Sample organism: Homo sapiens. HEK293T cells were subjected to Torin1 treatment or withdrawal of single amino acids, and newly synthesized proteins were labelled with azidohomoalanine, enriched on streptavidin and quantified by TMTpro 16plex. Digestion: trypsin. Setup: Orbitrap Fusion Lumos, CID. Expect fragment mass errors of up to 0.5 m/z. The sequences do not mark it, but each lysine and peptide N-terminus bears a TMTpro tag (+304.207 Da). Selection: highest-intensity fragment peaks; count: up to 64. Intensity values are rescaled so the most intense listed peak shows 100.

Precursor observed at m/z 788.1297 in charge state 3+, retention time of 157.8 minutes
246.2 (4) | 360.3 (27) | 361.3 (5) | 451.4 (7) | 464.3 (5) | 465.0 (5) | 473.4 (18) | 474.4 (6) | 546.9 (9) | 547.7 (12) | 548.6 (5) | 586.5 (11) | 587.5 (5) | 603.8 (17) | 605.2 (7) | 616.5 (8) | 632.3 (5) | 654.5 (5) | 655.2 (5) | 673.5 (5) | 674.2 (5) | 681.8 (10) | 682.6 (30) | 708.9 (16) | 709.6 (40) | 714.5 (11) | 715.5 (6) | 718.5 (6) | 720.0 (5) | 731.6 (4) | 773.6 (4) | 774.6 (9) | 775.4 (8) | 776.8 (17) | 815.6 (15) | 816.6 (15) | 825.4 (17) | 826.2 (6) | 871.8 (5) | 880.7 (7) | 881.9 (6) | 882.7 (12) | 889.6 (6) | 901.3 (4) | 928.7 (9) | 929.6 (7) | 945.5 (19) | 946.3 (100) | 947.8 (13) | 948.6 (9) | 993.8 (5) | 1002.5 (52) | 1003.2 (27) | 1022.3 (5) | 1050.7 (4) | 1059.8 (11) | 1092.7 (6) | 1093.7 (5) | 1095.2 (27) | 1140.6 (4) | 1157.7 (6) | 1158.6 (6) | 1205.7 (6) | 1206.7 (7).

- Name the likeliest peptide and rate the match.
  VLVGGGTGFIGTALTQLLNAR
Posterior probability: 0.99
Alternatives: none in contention

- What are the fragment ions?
  y2 = 246.2 | y3 = 360.3 | y4 = 473.4 | y5 = 586.5 | y6 = 714.5 | y7 = 815.6 | y8 = 928.7 | y8^2 = 465.0 | y11 = 1157.7 | y13^2 = 709.6 | b3 = 616.5 | b4 = 673.5 | b9 = 1092.7 | b9^2 = 546.9 | b10 = 1205.7 | b10^2 = 603.8 | b12^2 = 682.6 | b14^2 = 774.6 | b15^2 = 825.4 | b18^2 = 1002.5 | b17^2 or b8 = 945.5 | y3+i = 361.3 | y4+i = 474.4 | y5+i = 587.5 | y6+i = 715.5 | b9+i = 1093.7

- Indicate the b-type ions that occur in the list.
  b3, b4, b9, b10, b12, b14, b15 and b18.